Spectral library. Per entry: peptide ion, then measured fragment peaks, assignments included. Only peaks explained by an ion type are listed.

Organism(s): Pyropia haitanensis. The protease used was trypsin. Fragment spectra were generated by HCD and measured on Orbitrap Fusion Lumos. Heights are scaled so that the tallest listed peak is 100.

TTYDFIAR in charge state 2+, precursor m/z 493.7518
136.074	30	immonium Y
175.108	36	a2
185.091	9	b2-18
203.101	17	b2
246.153	7	y2
359.239	8	y3
506.308	46	y4
621.336	54	y5
784.401	100	y6
885.452	12	y7
How sure: confident